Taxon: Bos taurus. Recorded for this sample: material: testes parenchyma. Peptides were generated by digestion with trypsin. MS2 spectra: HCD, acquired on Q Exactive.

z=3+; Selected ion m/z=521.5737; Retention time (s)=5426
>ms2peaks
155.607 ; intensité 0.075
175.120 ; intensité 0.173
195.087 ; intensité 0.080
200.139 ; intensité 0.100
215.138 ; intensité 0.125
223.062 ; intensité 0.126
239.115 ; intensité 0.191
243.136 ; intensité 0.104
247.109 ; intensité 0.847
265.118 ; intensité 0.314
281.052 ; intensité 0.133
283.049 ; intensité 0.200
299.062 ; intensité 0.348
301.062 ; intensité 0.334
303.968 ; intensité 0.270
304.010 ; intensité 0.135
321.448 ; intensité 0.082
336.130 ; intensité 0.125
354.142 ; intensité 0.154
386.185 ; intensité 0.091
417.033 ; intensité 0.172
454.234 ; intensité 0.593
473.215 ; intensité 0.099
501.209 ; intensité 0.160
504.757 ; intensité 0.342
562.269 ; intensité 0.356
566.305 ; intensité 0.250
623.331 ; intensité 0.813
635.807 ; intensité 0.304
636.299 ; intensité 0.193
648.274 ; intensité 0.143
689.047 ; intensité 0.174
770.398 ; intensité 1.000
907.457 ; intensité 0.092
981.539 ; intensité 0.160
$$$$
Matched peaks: {"y1": 175.120, "y4": 566.305, "y5": 623.331, "y6": 770.398, "y7": 907.457, "y7++": 454.234, "y8++": 504.757, "y9++": 562.269, "y10++": 635.807, "a2": 265.118, "int. TH": 239.115, "int. DTH-H2O": 336.130, "int. DTH": 354.142, "int. THF": 386.185, "int. FDTH": 501.209}
Rank 1: EYFDTHFGPFFR
Posterior probability: 0.99
Next best: none found
Monoisotopic mass: 1561.6990 Da
Explained intensity: 56%
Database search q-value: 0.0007
Taxon: Bos taurus
Precursor neutral mass: 1561.699 Da